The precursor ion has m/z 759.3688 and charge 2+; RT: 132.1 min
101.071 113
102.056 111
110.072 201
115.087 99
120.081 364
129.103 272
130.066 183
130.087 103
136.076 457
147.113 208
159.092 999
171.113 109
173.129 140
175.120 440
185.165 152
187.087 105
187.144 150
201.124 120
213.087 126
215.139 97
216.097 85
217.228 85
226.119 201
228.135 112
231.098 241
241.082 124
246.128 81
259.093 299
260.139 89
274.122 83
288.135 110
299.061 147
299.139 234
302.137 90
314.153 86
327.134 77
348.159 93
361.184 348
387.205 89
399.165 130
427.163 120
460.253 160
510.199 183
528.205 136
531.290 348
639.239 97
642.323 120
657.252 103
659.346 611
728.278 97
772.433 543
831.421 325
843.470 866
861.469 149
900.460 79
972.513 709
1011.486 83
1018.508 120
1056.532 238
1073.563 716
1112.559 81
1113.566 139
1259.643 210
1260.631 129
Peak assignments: 175.120 [y1], 361.184 [y3], 460.253 [y4], 531.290 [y5], 659.346 [y6], 772.433 [y7], 843.470 [y8], 972.513 [y9], 1073.563 [y10], 1259.643 [y11], 259.093 [b2], 642.323 [y6-17], 1056.532 [y10-17], 241.082 [b2-18], 427.163 [b3-18], 528.205 [b4-18], 657.252 [b5-18], 102.056 [a1], 231.098 [a2], 171.113 [AV internal], 260.139 [WT-28 internal], 288.135 [WT internal], 302.137 [TEA internal], 101.071 [imm. Q], 159.092 [imm. W]
Plausible peptides:
- EEWTEAIQAVADR (confidence 0.99)
Source protein: RAC-gamma serine/threonine-protein kinase (AKT3, Q9Y243)
Location: 96-108
Protein's organism: Homo sapiens
Neutral mass: 1516.723 Da

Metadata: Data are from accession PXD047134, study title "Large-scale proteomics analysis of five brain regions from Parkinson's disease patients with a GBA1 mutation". Taxon: Homo sapiens. Non-targeted proteomics of post-mortem brain tissue from Parkinson's disease patients with a GBA1 mutation, idiopathic Parkinson's disease patients and matched controls. The study asks how protein levels and pathways differ between these groups across five brain regions. Conditions of this sample: material: brain tissue; clinical group: idiopathic Parkinson's disease. The proteins were cleaved with trypsin. Instrument and fragmentation method: Q Exactive HF, HCD.